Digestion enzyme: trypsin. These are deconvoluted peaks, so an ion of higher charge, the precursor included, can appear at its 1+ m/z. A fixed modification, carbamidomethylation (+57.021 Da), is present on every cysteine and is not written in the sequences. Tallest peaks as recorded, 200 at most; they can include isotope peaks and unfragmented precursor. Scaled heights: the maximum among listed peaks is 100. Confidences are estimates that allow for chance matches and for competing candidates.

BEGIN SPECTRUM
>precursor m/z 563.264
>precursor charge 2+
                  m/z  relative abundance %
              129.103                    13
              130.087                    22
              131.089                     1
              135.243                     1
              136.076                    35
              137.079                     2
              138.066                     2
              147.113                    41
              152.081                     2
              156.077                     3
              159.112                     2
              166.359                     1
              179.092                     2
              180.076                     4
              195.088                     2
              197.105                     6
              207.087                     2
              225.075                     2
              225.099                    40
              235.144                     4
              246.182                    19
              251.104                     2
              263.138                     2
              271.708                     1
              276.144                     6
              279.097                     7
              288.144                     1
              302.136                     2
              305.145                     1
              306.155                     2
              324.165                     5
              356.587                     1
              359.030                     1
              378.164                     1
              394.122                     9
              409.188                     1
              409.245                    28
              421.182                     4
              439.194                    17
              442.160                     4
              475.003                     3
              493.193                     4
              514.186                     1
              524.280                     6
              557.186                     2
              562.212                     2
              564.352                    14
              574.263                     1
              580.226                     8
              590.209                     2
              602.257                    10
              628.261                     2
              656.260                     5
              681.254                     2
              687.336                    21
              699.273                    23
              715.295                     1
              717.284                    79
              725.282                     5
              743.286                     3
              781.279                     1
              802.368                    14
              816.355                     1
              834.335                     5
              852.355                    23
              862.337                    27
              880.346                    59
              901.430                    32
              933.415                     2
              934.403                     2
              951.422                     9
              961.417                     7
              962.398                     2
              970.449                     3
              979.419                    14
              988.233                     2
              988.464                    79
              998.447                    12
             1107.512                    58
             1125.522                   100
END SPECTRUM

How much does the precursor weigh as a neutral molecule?
1124.513 Da; that is (m/z − 1.00728) times 2.

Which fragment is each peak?
p at 1125.52, b6 at 717.28, y8 at 988.46, b7 at 880.35, y1 at 147.11, b2 at 225.10, Imm-Y at 136.08, y7 at 901.43, y3 at 409.25, b7-H2O at 862.34, b6-H2O at 699.27, a7 at 852.36, y1-NH3 at 130.09, y5 at 687.34, y2 at 246.18, b4 at 439.19, b8 at 979.42, y6 at 802.37, y1-H2O at 129.10, b5 at 602.26, a8 at 951.42, int(DYD) at 394.12, int(DY) at 279.10, a2 at 197.11, b3 at 324.17, int(YDY) at 442.16, int(VDYD) at 493.19, int(YV-CO) at 235.14, b4-H2O at 421.18, y8-H2O at 970.45, int(DY-CO) at 251.10, int(SVD) at 302.14, b3-H2O at 306.16, int(DYDY) at 557.19, Imm-Y iso1 at 137.08, int(YV) at 263.14, b2-H2O at 207.09, a5 at 574.26, int(VDY) at 378.16, y1-NH3 iso1 at 131.09

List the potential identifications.
HSVDYDYVK - 99%

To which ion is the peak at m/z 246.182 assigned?
The peak at m/z 246.182 is assigned to y2, which represents the last 2 residues (VK), charge 1+.

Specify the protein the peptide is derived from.
Thiosulfate sulfurtransferase, mitochondrial (LOC113500775, A0A7E5W9V7, Trichoplusia ni), residues 69 to 77.